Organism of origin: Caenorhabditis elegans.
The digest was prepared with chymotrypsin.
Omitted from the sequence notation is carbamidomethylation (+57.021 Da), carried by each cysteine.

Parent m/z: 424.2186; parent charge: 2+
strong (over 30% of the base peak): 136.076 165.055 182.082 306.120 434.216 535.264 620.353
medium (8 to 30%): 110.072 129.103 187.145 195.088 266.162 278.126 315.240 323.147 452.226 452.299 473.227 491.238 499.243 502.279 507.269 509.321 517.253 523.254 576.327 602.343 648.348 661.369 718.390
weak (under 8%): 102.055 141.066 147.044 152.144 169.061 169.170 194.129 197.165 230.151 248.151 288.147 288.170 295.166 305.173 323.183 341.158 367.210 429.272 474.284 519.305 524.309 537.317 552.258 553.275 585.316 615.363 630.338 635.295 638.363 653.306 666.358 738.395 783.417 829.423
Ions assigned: 182.082 = y1 | 295.166 = y2 | 524.309 = y4 | 661.369 = y5 | 718.390 = y6 | 452.226 = b4 | 553.275 = b5 | 666.358 = b6 | 169.061 = b2-18 | 306.120 = b3-18 | 434.216 = b4-18 | 535.264 = b5-18 | 648.348 = b6-18 | 102.055 = a1 | 638.363 = a6 | 323.183 = internal GHK | 367.210 = internal HKT | 110.072 = immonium H | 136.076 = immonium Y
Interpretation: EGHKTLY
Confidence: very high, 99%
Next best: none close
Modified residues: none
Monoisotopic mass: 846.4236 Da
Intensity explained: 40%
Backbone bonds with an ion: 6 of 6
From protein: Probable isocitrate dehydrogenase [NAD] subunit alpha, mitochondrial (idha-1, Q93714)
Residues: 124-130